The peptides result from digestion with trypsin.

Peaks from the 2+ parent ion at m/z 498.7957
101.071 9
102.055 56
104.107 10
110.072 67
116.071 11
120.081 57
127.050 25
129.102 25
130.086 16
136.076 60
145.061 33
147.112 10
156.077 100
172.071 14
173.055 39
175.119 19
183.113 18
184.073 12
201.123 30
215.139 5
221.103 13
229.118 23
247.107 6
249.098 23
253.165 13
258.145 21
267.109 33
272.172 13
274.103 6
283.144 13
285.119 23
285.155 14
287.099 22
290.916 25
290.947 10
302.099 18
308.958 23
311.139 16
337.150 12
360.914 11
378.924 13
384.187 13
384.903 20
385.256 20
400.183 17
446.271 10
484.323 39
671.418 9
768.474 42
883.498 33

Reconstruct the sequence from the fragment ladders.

Given a precursor m/z of 498.7957 and a charge of 2+, the neutral mass equals 995.577 Da.

Series: y; read from: C-terminus; start: water plus a proton (19.018):
y1 116.071: +97.053 = P
y2 272.172: +156.101 = R
y3 385.256: +113.084 = L/I
y4 484.323: +99.067 = V
y? 768.474: +284.151 = possibly Q + R (order not shown)
y? 883.498: +115.024 = D
Gap from the last y ion to MH+: 113.09 = L/I

The b series is read from the N-terminus and starts from a proton (1.007):
b2 229.118: +228.111 = possibly D + L/I, or E + V, or M + P (order not shown)
b4 400.183: +171.065 = possibly G + N (order not shown)

Joining the ladders at b 400.183 and y 484.323: 113.09 = L/I

That gives LD[171.065 Da]LVLRP; these steps do not settle the rest. Any L could be I.

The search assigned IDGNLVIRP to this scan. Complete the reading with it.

The gap of 171.065 is GN, calculated 171.064.
Its calculated mass is 995.576 Da, and the precursor gives 995.577.

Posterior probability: 0.99
Interpreted peaks:
768.47 → y7
484.32 → y4
883.50 → y8
201.12 → a2
229.12 → b2
287.10 → int DGN
258.15 → a3
385.26 → y3
400.18 → b4
285.16 → int GNL
272.17 → y2
116.07 → y1